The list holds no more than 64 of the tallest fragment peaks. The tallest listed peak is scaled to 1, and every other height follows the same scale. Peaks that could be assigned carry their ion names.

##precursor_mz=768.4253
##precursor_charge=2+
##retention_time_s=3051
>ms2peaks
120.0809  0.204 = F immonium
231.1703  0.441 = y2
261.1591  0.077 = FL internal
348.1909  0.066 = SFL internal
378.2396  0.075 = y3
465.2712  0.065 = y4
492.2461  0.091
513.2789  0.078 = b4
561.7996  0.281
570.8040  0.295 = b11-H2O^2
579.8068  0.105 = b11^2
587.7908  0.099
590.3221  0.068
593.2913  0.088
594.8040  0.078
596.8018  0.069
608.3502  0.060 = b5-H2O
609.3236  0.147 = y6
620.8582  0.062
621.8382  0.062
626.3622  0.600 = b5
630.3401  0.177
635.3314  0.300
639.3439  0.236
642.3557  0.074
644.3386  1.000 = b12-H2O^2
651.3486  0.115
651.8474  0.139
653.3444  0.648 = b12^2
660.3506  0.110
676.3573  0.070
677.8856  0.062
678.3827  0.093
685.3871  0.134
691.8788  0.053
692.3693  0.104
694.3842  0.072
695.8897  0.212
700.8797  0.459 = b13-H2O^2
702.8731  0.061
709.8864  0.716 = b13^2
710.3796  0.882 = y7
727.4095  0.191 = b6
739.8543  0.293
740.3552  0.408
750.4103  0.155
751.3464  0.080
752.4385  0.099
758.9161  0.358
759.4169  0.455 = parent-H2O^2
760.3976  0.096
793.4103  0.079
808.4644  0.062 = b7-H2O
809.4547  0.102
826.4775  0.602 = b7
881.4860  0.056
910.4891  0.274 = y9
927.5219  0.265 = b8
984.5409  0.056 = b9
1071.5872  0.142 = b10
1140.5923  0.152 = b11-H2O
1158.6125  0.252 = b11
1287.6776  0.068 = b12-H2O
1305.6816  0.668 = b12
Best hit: ERNLITVTGSSFLV (firm)
Mods: none | Molecular formula: C68H114N18O22 | Theoretical neutral mass: 1534.8355 Da | Precursor error: +0.4 ppm | Observed mass: 1534.836 Da | Order not fixed by the main ion series: E1-L4

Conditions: Sample details: run type: standard. MS2 fragmentation method: HCD. Origin: chemical peptide synthesis.